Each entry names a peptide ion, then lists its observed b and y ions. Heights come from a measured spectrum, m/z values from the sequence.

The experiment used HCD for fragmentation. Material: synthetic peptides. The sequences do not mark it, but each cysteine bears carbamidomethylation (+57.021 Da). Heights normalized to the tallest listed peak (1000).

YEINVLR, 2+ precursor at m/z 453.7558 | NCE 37
175.119=490(y1) 288.203=140(y2) 293.113=290(b2) 387.271=140(y3) 406.197=10(b3)
501.314=520(y4) 614.398=1000(y5) 743.441=440(y6)

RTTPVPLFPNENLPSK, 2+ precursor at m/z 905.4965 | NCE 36
147.113=210(y1) 234.145=290(y2) 331.198=1000(y3) 359.204=30(b3) 444.282=50(y4)
555.325=340(b5) 626.838=30(b11(2+)) 765.462=250(b7) 898.463=60(y8) 912.530=910(b8)
1123.626=40(b10) 1252.668=180(b11) 1366.711=220(b12) 1451.789=490(y13) 1479.795=110(b13)

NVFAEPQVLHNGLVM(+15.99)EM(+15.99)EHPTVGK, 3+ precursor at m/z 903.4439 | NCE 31
147.113=90(y1) 204.134=160(y2) 214.119=1000(b2) 251.155=60(y5(2+)) 303.203=90(y3)
361.187=760(b3) 404.250=60(y4) 432.224=180(b4) 501.303=910(y5) 561.267=80(b5)
638.362=200(y6) 645.297=40(y11(2+)) 767.405=70(y7) 787.371=40(y14(2+)) 855.901=70(y15(2+))
912.443=90(y16(2+)) 914.440=80(y8) 961.977=70(y17(2+)) 1026.006=30(y18(2+)) 1074.532=450(y19(2+))
1139.054=60(y20(2+)) 1174.572=160(y21(2+)) 1190.518=60(y10) 1248.107=200(y22(2+)) 1249.632=50(b11)
1289.586=60(y11) 1306.654=40(b12) 1459.692=70(y13) 1573.735=60(y14) 1710.794=50(y15)

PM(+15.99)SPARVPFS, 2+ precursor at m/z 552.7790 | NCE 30
106.050=60(y1) 245.095=770(b2) 253.118=30(y2) 328.663=40(b6(2+)) 332.127=260(b3)
350.171=240(y3) 378.197=160(b7(2+)) 387.219=60(y7(2+)) 426.723=210(b8(2+)) 430.735=20(y8(2+))
449.239=40(y4) 500.258=280(b9(2+)) 504.253=30(y9(2+)) 605.341=20(y5) 656.318=50(b6)
676.378=40(y6) 755.387=230(b7) 773.430=600(y7) 860.462=1000(y8) 999.508=30(b9)
1007.498=200(y9)

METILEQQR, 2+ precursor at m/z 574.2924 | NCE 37
175.119=220(y1) 261.090=570(b2) 303.178=90(y2) 337.185=10(y5(2+)) 362.138=280(b3)
431.236=300(y3) 475.222=10(b4) 560.279=500(y4) 673.363=1000(y5) 786.447=320(y6)
887.495=620(y7) 1016.537=130(y8)

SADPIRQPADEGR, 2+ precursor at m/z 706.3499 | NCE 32
175.119=20(y1) 232.140=100(y2) 361.183=240(y3) 569.802=1000(y10(2+)) 640.341=20(b6)
644.300=40(y6) 772.358=20(y7) 1051.517=120(b10) 1180.559=40(b11)

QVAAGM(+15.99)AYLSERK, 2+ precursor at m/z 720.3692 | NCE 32
147.113=182(y1) 228.134=495(b2) 299.171=374(b3) 303.214=212(y2) 507.258=111(y8(2+))
519.289=596(y4) 571.287=313(y10(2+)) 606.806=222(y11(2+)) 632.373=333(y5) 647.316=303(b12(2+))
656.340=1000(y12(2+)) 795.436=545(y6) 866.473=707(y7) 1013.508=172(y8) 1070.530=586(y9)
1141.567=374(y10) 1212.604=909(y11) 1311.673=101(y12)

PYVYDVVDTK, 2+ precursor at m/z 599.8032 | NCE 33
147.113=300(y1) 248.160=460(y2) 261.123=1000(b2) 360.192=300(b3) 363.187=210(y3)
462.256=170(y4) 523.255=40(b4) 561.324=180(y5) 638.282=140(b5) 676.351=200(y6)
737.350=70(b6) 839.415=650(y7) 938.483=790(y8) 951.446=60(b8) 1101.546=400(y9)

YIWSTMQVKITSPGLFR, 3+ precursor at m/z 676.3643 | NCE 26
277.155=160(b2) 295.176=20(y5(2+)) 463.234=20(b3) 589.346=50(y5) 623.369=20(y11(2+))
676.378=250(y6) 688.890=30(y12(2+)) 739.413=70(y13(2+)) 777.425=50(y7) 782.929=210(y14(2+))
875.969=1000(y15(2+)) 890.509=40(y8) 932.511=40(y16(2+)) 1018.604=30(y9)

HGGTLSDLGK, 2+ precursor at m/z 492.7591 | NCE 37
147.113=430(y1) 195.088=640(b2) 204.134=1000(y2) 233.624=20(b5(2+)) 252.109=110(b3)
317.218=540(y3) 353.157=230(b4) 432.245=120(y4) 466.241=180(b5) 519.277=150(y5)
553.273=100(b6) 632.361=30(y6) 668.300=810(b7) 733.409=20(y7) 781.384=50(b8)
790.430=80(y8) 838.405=30(b9) 847.452=230(y9)

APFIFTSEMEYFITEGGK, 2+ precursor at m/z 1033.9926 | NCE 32
147.113=40(y1) 169.097=480(b2) 204.134=50(y2) 261.156=360(y3) 316.166=1000(b3)
390.198=160(y4) 429.250=280(b4) 491.246=540(y5) 576.318=70(b5) 604.330=230(y6)
677.366=30(b6) 751.398=190(y7) 893.440=10(b8) 914.462=140(y8) 1043.504=70(y9)
1153.523=20(b10) 1174.545=100(y10) 1303.588=60(y11) 1316.587=10(b11) 1390.620=120(y12)
1491.667=180(y13) 1638.736=160(y14) 1751.820=40(y15) 1898.888=10(y16)

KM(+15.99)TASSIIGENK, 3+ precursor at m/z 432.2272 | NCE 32
131.081=50(y2(2+)) 147.113=270(y1) 261.156=440(y2) 276.138=40(b2) 280.656=70(y5(2+))
368.189=20(b7(2+)) 390.198=60(y3) 447.220=1000(y4) 448.222=250(b4) 453.242=20(b9(2+))
535.254=50(b5) 560.304=640(y5) 622.286=350(b6) 673.388=20(y6) 735.371=190(b7)

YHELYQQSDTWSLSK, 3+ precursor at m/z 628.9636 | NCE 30
147.113=150(y1) 234.145=390(y2) 301.130=520(b2) 310.674=20(y5(2+)) 347.229=210(y3)
353.663=60(b5(2+)) 417.693=250(b6(2+)) 430.172=610(b3) 434.261=540(y4) 481.722=70(b7(2+))
525.238=60(b8(2+)) 543.256=1000(b4) 620.340=450(y5) 633.275=20(b10(2+)) 706.320=950(b5)
721.388=470(y6) 834.378=490(b6) 836.415=640(y7) 923.447=980(y8) 962.437=120(b7)
1051.505=300(y9) 1164.496=10(b9)